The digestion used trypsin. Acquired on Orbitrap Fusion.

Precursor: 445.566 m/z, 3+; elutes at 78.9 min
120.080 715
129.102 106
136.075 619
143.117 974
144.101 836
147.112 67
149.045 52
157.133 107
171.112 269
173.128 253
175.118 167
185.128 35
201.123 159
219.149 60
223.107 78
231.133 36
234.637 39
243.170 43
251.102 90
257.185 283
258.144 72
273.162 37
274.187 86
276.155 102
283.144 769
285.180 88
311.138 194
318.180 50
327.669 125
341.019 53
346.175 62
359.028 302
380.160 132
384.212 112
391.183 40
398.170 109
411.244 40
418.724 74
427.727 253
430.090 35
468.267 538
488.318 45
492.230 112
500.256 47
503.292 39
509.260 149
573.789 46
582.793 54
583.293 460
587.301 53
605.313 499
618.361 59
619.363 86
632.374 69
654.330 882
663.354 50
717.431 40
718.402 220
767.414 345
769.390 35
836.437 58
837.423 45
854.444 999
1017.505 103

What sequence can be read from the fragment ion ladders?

The precursor has m/z 445.566 and charge 3+, which gives a neutral mass of 1333.676 Da.

y ladder from the C-terminus, baseline water + proton = 19.018:
y1 175.118: +156.100 = R
y2 274.187: +99.069 = V
y3 411.244: +137.057 = H
y4 468.267: +57.023 = G
y5 583.293: +115.026 = D
y6 654.330: +71.037 = A
y7 767.414: +113.084 = L/I
y8 854.444: +87.030 = S
y9 1017.505: +163.061 = Y
From the last y ion up to MH+: 317.18 = a gap, not read here

Series: b; read from: N-terminus; start: a proton (1.007):
b2 171.112: +170.105 = possibly A + V, or G + L/I
b3 318.180: +147.068 = F

These steps get as far as {170.105}FYSLADGHVR, leaving the gaps open. I and L are not distinguished.

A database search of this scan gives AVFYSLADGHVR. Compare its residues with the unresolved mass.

170.105 Da is AV, whose residues add up to 170.106.
Total: 1333.678 Da calculated, 1333.676 Da from the precursor.

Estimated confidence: 0.99
Annotation:
immonium F 120.08
immonium Y 136.08
a2+ 143.12
internal LA-CO 157.13
b2+ 171.11
internal SL-CO 173.13
y1+ 175.12
internal LA 185.13
internal SL 201.12
internal YS-CO 223.11
y4++ 234.64
internal YS 251.10
y2+ 274.19
y5-H2O++ 283.14
internal FY 311.14
b3+ 318.18
y6++ 327.67
internal FYS-H2O 380.16
y7++ 384.21
internal FYS 398.17
y3+ 411.24
y8-H2O++ 418.72
y8++ 427.73
y4+ 468.27
y9-H2O++ 500.26
y9++ 509.26
y10-H2O++ 573.79
y10++ 582.79
y5+ 583.29
y6+ 654.33
b6-H2O+ 663.35
y7+ 767.41
y8-H2O+ 836.44
y8-NH3+ 837.42
y8+ 854.44
y9+ 1017.51